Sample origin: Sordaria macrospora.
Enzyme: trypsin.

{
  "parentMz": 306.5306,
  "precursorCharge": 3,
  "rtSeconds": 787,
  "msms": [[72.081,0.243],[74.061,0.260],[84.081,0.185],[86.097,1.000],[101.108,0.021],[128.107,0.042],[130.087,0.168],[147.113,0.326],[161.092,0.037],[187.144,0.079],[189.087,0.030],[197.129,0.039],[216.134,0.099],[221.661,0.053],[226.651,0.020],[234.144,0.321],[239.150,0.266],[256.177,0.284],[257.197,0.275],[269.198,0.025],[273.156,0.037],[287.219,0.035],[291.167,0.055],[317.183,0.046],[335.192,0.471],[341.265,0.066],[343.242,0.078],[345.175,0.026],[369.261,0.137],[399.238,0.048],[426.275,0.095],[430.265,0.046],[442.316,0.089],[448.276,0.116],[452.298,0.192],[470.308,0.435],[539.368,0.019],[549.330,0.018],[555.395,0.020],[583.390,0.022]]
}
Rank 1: VRITLTSK, probability 99%
Monoisotopic mass: 916.5706 Da
Precursor mass error: -0.6 ppm
Intensity explained: 84%
Backbone bonds with an ion: 6 of 7
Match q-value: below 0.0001
Neutral mass: 916.570 Da
Residues the ladder does not order: V1-R2
Marked peaks: y1 (147.113) | y1 2+ (74.061) | y2 (234.144) | y3 (335.192) | y4 (448.276) | y5 (549.330) | b2 (256.177) | b3 (369.261) | b4 (470.308) | b5 (583.390) | y1-NH3 (130.087) | y2-H2O (216.134) | y3-H2O (317.183) | y4-H2O (430.265) | b2-NH3 (239.150) | b4-H2O (452.298) | b4-H2O 2+ (226.651) | a3 (341.265) | a4 (442.316) | a5 (555.395) | TS-CO internal (161.092) | TS internal (189.087) | Imm-V (72.081) | Imm-K-NH3 (84.081) | Imm-L/I (86.097) | Imm-K (101.108)